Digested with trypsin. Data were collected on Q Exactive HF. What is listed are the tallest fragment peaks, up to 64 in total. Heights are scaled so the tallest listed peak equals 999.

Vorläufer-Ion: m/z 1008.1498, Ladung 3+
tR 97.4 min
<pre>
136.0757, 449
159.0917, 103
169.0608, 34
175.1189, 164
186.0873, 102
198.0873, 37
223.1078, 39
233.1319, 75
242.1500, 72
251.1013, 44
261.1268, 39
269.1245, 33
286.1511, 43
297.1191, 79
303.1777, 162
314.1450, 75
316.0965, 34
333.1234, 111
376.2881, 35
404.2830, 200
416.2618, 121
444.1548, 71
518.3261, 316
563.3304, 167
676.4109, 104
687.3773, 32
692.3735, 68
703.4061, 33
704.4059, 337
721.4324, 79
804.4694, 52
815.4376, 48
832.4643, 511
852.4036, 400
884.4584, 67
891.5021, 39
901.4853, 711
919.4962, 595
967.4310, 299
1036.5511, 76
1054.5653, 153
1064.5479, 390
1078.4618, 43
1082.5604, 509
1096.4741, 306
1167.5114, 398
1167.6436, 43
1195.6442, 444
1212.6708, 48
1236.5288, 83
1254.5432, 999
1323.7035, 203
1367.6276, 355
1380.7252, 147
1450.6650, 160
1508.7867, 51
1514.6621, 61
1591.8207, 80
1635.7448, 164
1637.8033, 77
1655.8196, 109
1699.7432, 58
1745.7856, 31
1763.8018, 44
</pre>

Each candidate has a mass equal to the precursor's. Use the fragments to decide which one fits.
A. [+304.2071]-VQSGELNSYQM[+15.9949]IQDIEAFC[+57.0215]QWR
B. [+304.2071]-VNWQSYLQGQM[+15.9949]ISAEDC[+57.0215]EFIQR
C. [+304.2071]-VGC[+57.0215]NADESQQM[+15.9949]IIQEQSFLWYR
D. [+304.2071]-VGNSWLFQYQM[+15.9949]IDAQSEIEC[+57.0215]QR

The answer is [+304.2071]-VNWQSYLQGQM[+15.9949]ISAEDC[+57.0215]EFIQR, option B.

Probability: 99%
Identified fragments: 175.12: y1, 303.18: y2, 416.26: y3, 563.33: y4, 692.37: y5, 852.40: y6, 967.43: y7, 1096.47: y8, 1167.51: y9, 1254.54: y10, 1367.63: y11, 1514.66: y12, 1699.74: y14, 404.28: b1, 518.33: b2, 704.41: b3, 832.46: b4, 919.50: b5, 1082.56: b6, 1195.64: b7, 1323.70: b8, 1380.73: b9, 1508.79: b10, 1655.82: b11, 286.15: y2-NH3, 1078.46: y8-H2O, 1236.53: y10-H2O, 1450.67: y12-CH4SO, 1635.74: y14-CH4SO, 1763.80: y15-CH4SO, 687.38: b3-NH3, 815.44: b4-NH3, 901.49: b5-H2O, 1064.55: b6-H2O, 1591.82: b11-CH4SO, 1637.80: b11-H2O, 376.29: a1, 676.41: a3, 804.47: a4, 891.50: a5, 1054.57: a6, 1167.64: a7, 186.09: internal-QG, 223.11: internal-SY-CO, 233.13: internal-M[+15.9949]I-CO, 242.15: internal-LQ, 251.10: internal-SY, 261.13: internal-M[+15.9949]I, 314.15: internal-QGQ, 333.12: internal-GQM[+15.9949], 136.08: Y immonium, 159.09: W immonium